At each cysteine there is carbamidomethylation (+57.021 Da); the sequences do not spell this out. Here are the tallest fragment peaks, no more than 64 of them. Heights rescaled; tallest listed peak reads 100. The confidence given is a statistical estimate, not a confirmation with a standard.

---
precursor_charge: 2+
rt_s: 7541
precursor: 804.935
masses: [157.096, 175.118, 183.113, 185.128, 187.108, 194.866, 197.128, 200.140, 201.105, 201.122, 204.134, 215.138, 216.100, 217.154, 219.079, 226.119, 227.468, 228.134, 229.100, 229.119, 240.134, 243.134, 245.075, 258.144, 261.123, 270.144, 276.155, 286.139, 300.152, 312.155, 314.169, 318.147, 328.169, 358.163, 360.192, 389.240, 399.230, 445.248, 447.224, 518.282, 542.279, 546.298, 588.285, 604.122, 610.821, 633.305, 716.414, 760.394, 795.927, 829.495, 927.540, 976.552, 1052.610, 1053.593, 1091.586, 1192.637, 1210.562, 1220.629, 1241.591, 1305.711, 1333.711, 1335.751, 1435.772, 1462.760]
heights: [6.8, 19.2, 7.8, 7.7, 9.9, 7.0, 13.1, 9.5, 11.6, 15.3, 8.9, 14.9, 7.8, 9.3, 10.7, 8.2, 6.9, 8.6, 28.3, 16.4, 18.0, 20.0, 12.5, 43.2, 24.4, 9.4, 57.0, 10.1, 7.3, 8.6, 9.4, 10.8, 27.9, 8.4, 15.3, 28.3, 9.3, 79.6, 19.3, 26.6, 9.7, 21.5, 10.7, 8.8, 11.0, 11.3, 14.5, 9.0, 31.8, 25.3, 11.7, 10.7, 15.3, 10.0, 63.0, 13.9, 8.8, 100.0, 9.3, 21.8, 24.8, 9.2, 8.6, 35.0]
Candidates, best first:
1. RPYSVLLFDEIEK (near certain, 99%)
Formula: C75H117N17O22 | Monoisotopic mass: 1607.8559 Da | Backbone bonds with an ion: 8 of 12 | Taxon: Aquifex aeolicus | Observed mass: 1607.855 Da | Order not fixed by the main ion series: R1-Y3, S4-L6
Ions assigned: 1220.629 [b10], 1091.586 [b9], 276.155 [y2], 258.144 [y2-H2O], 1462.760 [b12], 795.927 [precursor-H2O++], 389.240 [y3], 518.282 [y4], 829.495 [b7], 1333.711 [b11], 261.123 [PY internal], 1305.711 [a11], 546.298 [b9++], 243.134 [EI internal], 447.224 [PYSV internal], 215.138 [EI-CO internal], 716.414 [b6], 1192.637 [y10], 245.075 [DE internal], 633.305 [y5], 610.821 [b10++], 976.552 [b8], 187.108 [SV internal], 358.163 [DEI internal]

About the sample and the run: The sample is from Aquifex aeolicus. Protein digestion was performed with trypsin. Spectra from Q Exactive, fragmentation method HCD.